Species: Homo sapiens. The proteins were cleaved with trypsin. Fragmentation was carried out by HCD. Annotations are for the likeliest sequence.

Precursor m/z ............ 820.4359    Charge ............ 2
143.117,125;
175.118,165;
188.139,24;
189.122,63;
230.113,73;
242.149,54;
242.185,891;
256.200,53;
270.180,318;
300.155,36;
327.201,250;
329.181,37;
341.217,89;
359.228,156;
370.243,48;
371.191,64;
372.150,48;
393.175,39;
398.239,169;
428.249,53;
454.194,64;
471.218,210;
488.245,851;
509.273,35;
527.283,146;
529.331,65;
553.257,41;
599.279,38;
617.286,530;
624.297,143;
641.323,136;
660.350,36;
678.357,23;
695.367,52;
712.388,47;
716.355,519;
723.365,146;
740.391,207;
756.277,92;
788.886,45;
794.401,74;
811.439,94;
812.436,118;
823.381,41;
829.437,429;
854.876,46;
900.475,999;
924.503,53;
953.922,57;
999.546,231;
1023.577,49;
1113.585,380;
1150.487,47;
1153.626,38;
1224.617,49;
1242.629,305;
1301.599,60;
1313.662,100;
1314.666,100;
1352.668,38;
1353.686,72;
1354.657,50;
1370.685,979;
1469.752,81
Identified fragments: 175.118: y1 | 488.245: y4 | 617.286: y5 | 716.355: y6 | 829.437: y7 | 900.475: y8 | 999.546: y9 | 1113.585: y10 | 1242.629: y11 | 1313.662: y12 | 1370.685: y13 | 1469.752: y14 | 270.180: b2 | 327.201: b3 | 398.239: b4 | 527.283: b5 | 641.323: b6 | 740.391: b7 | 924.503: b9 | 1023.577: b10 | 471.218: y4-17 | 599.279: y5-18 | 1224.617: y11-18 | 1352.668: y13-18 | 509.273: b5-18 | 624.297: b6-17 | 723.365: b7-17 | 794.401: b8-17 | 660.350: b13-17^2 | 143.117: a1 | 242.185: a2 | 370.243: a4 | 372.150: internal GAEN | 1314.666: y12 iso1
Assignment: (+42.01)-KVGAENVAIVEPSER
Probability: 75%
Close rivals: K(+42.01)VGAENVAIVEPSER - 20%
Too few site-determining ions to place the modification firmly.
Source protein: Sulfide:quinone oxidoreductase, mitochondrial (SQOR, Q9Y6N5)